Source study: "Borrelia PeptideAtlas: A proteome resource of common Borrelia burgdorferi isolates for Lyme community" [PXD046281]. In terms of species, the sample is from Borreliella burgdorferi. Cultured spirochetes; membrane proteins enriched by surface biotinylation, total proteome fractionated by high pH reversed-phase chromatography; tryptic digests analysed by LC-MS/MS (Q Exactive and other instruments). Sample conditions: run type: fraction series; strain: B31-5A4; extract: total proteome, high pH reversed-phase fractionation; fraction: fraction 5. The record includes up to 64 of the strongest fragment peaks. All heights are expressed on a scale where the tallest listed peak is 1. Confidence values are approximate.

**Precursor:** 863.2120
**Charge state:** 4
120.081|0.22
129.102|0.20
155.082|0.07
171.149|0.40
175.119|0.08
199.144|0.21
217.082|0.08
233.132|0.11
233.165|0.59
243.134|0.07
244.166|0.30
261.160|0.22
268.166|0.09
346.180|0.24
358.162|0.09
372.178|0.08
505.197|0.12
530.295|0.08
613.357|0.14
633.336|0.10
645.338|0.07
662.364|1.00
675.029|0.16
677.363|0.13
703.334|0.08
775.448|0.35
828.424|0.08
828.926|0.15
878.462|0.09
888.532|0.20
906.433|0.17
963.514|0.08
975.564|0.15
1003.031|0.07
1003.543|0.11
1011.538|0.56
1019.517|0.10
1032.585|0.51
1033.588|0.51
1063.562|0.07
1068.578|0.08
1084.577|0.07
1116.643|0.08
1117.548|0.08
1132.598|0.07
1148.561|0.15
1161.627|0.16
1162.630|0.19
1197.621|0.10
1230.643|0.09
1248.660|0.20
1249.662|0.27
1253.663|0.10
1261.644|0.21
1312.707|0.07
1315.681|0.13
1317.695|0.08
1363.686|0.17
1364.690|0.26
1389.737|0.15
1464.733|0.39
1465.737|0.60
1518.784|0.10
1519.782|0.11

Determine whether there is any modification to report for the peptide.
Yes, list oxidation on M3.

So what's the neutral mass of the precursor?
The expression (m/z − 1.00728) × 4 evaluates to 3448.819 Da.

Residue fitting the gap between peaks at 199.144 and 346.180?
The observed gap, 147.036, agrees with the residue mass of methionine (M) with oxidation, 147.035.

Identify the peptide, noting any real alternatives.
{"VVM(ox)LEDIKLEEIPGIVHEKIEINDFTNAPK": 0.99}

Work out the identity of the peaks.
120.081 -> immonium F, 129.102 -> y1-H2O, 171.149 -> a2, 199.144 -> b2, 244.166 -> y2, 268.166 -> int. IPG, 346.180 -> b3, 358.162 -> int. LED, 372.178 -> int. LEE, 505.197 -> int. M(ox)LED, 530.295 -> y5, 633.336 -> int. PGIVHE, 677.363 -> y6, 703.334 -> b6, 828.424 -> y14++, 828.926 -> y14++ M+1, 906.433 -> y8, 1003.031 -> y18-NH3++, 1003.543 -> y18-NH3++ M+1, 1011.538 -> y18++, 1019.517 -> y9, 1084.577 -> y28+++, 1132.598 -> y20++, 1148.561 -> y10, 1253.663 -> y22++, 1261.644 -> y11, 1315.681 -> b11, 1389.737 -> y12, 1518.784 -> y13, 1519.782 -> y13 M+1

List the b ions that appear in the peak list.
b2, b3, b6 and b11.